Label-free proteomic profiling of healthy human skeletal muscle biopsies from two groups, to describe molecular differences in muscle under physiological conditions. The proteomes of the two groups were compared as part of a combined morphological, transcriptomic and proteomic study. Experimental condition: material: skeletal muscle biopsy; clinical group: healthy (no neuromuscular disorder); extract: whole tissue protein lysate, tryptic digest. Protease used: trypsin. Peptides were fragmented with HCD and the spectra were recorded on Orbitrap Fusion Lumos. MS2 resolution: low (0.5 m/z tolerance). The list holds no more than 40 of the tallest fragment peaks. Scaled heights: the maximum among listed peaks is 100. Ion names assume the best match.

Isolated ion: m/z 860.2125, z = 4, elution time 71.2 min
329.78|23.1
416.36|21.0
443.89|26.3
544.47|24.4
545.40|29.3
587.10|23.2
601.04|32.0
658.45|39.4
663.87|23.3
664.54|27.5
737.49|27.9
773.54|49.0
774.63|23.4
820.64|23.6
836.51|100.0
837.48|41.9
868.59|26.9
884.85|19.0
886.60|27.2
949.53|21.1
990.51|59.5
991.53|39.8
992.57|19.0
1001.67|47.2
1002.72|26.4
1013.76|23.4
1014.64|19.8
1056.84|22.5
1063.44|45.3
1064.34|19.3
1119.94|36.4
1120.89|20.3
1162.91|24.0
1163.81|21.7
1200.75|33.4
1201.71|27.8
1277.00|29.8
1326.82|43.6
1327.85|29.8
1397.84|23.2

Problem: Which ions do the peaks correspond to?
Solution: 329.78: y5(2+) | 416.36: y3 | 443.89: y7(2+) | 544.47: b12(2+) | 545.40: y4 | 601.04: b13(2+) | 658.45: y5 | 663.87: y11(2+) | 737.49: b8 | 773.54: y6 | 774.63: y6 iso1 | 820.64: y14(2+) | 836.51: b9 | 837.48: b9 iso1 | 868.59: y7-H2O or y23(3+) | 884.85: y15(2+) | 886.60: y7 | 990.51: b11 | 991.53: b11 iso1 | 1001.67: y8 | 1002.72: y8 iso1 | 1013.76: y17(2+) | 1056.84: b21(2+) | 1063.44: y18(2+) | 1119.94: y19(2+) | 1162.91: b23(2+) | 1200.75: b13 | 1201.71: b13 iso1 | 1277.00: b25(2+) | 1326.82: y11 | 1327.85: y11 iso1 | 1397.84: y12

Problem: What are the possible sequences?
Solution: AGVGEHADVPGPIIVEEKLEAPDIDLDLELRK 99%

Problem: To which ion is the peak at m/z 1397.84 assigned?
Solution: Ion: y12. m/z: 1397.84. Corresponds to the last 12 residues (APDIDLDLELRK), charge 1+.

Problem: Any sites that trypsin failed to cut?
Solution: The chain stayed uncut after K18 and R31, which makes 2.